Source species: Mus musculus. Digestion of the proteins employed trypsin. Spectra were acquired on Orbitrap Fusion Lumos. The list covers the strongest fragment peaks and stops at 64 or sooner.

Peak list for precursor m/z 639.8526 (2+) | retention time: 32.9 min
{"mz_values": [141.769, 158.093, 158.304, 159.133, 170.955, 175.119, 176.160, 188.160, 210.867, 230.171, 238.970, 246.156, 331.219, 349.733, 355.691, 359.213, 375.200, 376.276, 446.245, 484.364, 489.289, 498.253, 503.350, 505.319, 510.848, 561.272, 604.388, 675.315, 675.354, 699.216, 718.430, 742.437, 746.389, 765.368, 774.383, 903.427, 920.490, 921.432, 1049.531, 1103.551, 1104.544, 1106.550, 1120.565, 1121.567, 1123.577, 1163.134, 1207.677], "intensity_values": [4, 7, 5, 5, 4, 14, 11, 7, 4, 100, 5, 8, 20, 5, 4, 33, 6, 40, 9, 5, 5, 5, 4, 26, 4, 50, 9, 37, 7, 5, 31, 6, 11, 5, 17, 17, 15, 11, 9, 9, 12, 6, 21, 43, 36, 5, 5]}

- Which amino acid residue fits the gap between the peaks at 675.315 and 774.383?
  That is a gap of 99.068, so it matches valine (V) (residue mass 99.068).

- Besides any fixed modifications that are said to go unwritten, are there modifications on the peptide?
  Yes, it carries a TMT 6/10/11-plex tag on the N-terminus and a TMT 6/10/11-plex tag on K7.

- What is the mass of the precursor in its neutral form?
  By the relation M = (m/z − 1.00728) × 2, M is 1277.691 Da.

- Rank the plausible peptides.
  [TMT6plex]-ESDNVEK[TMT6plex]
Confidence: 99%

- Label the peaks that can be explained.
  376.276 (y1), 505.319 (y2), 604.388 (y3), 718.430 (y4), 920.490 (y6), 359.213 (b1), 446.245 (b2), 561.272 (b3), 675.315 (b4), 774.383 (b5), 903.427 (b6), 331.219 (a1), 746.389 (a5), 230.171 (cleaved tag)

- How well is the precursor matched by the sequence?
  From the calculated m/z, 639.8507, an error of +2.9 ppm follows.